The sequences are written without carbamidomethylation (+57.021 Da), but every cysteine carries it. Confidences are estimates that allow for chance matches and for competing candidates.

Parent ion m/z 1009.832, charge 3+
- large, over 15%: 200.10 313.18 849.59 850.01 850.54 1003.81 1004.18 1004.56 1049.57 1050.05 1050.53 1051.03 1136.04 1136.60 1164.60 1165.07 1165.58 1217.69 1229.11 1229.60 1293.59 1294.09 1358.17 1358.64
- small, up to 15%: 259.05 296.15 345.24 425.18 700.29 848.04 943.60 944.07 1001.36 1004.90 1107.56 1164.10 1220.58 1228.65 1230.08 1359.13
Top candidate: QAIEEEGGDPDNIELTVSTDTPN[Deamidated]KKPTK
Reliability: 65%
Other possibilities: QAIEEEGGDPDN[Deamidated]IELTVSTDTPNKKPTK (5%)
Localization is not certain.
Identified fragments (first sequence): b2 at 200.10, b3-NH3 at 296.15, b3 at 313.18, y3 at 345.24, b4-NH3 at 425.18, b6 at 700.29, y26³⁺ at 943.60, y17²⁺ at 944.07, y18²⁺ at 1001.36, precursor-H2O³⁺ at 1004.18, y19²⁺ at 1050.05, y20²⁺ at 1107.56, y21²⁺ at 1136.04, y22²⁺ at 1164.60, y11 at 1217.69, y23-NH3²⁺ or y23-H2O²⁺ at 1220.58, y23²⁺ at 1229.11, y24²⁺ at 1293.59, y25²⁺ at 1358.64

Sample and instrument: The sample under study is from Homo sapiens. Digestion protease: trypsin. For these measurements the instrument was Orbitrap Fusion Lumos and fragmentation was done by HCD. Low-resolution MS/MS; allow 0.5 m/z on fragment masses.